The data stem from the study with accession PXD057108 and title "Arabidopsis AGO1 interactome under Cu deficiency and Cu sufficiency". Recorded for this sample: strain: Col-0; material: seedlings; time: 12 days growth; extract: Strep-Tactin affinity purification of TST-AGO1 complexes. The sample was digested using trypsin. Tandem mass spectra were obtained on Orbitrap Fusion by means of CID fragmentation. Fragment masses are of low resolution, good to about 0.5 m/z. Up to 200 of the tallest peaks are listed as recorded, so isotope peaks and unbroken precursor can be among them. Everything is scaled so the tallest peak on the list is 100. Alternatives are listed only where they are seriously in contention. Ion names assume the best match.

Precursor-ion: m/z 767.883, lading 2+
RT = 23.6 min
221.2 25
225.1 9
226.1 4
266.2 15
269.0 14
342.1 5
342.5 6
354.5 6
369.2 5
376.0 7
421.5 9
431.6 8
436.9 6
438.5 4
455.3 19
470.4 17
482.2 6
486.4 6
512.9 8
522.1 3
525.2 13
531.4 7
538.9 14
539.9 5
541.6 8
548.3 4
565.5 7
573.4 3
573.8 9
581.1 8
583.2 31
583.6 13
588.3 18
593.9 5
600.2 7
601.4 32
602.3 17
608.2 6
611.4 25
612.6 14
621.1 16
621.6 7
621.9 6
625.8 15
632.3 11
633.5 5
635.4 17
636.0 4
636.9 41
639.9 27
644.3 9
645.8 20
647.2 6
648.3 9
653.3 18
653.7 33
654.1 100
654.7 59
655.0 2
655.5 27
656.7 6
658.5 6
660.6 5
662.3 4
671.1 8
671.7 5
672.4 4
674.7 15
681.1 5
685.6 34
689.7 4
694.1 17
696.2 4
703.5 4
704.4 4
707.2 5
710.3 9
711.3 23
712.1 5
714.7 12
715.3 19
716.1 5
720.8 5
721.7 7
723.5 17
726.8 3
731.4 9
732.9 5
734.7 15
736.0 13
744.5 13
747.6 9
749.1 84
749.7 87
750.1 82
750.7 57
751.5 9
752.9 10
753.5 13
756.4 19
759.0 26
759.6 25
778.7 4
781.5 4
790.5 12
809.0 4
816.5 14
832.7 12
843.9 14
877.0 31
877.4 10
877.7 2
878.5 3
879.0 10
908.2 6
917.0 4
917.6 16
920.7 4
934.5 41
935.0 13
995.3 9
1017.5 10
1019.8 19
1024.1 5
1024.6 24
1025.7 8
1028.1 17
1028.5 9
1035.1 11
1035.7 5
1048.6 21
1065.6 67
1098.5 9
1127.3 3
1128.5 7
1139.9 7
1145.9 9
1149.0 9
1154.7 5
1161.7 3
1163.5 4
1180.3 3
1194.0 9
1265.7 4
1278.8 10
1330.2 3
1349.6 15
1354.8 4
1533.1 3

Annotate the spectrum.
703.5 is y6; 790.5 is y7; 877.4 is y8; 934.5 is y9; 1065.6 is y10; 654.7 is y12^2; 470.4 is b4; 601.4 is b5; 658.5 is b6; 1017.5 is b10; 759.0 is p-H2O^2; 602.3 is b5 M+1

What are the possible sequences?
LLDKMGSSGQQENK - almost certain, 99%

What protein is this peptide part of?
Cell division protein FtsZ homolog 1, chloroplastic (FTSZ1, Q42545), residues 394 to 407.

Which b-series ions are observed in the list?
b4, b5, b6 and b10.